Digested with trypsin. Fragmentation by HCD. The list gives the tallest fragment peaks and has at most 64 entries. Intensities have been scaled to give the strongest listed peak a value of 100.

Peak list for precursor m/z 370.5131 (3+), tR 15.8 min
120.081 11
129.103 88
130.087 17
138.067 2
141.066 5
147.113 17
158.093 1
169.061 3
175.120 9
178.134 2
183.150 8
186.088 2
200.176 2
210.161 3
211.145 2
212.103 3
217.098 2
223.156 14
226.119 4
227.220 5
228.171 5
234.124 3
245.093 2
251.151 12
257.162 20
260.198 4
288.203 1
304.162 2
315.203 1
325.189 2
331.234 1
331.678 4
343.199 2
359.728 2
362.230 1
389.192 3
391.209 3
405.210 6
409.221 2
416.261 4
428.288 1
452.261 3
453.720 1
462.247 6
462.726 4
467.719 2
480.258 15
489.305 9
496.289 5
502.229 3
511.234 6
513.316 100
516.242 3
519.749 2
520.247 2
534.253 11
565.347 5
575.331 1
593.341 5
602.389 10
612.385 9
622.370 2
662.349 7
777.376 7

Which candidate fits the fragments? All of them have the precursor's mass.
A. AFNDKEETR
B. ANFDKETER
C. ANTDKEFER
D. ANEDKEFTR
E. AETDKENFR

Final answer: B, ANFDKETER.

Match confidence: very high
Assignments:
- Imm-F, 120.081
- a2, 158.093
- b2-NH3, 169.061
- y1, 175.120
- b2, 186.088
- y2, 304.162
- y5++, 331.678
- y6++, 389.192
- y3, 405.210
- y7-H2O++, 453.720
- y7++, 462.726
- y8-NH3++, 511.234
- y4-H2O, 516.242
- y8++, 519.749
- y8++ iso1, 520.247
- y4, 534.253
- y5, 662.349
- y6, 777.376